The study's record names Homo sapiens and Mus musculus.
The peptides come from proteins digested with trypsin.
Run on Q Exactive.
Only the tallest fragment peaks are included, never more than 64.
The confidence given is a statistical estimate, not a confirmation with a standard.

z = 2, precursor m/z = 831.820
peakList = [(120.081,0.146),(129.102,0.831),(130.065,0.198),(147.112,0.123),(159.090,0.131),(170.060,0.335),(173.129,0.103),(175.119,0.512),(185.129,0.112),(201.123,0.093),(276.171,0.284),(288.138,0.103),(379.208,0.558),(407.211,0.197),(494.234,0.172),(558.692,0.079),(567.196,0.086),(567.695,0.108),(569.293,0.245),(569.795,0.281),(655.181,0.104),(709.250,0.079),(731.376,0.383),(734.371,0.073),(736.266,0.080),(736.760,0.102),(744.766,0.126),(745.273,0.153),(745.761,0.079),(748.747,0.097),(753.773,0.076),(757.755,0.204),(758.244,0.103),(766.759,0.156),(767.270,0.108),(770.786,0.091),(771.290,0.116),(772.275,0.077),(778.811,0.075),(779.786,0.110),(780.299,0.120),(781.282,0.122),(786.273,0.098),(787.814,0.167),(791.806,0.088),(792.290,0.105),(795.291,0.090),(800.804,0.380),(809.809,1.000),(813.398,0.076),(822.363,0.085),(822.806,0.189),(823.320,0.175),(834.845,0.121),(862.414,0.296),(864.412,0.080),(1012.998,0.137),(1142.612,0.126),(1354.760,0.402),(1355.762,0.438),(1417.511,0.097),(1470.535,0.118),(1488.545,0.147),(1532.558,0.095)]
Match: IAWDDEETRDGFR + an iron(III) ion in place of three protons (+52.911 Da) (site open)
Est. probability: 0.40
Not ruled out: something unlisted [0.60]
Assignments:
120.081	imm(F)
159.090	imm(W)
175.119	y1+
185.129	b2+
379.208	y3+
494.234	y4+
744.766	b12++
745.273	b12++ iso1
766.759	y12-NH3++
862.414	y7-H2O+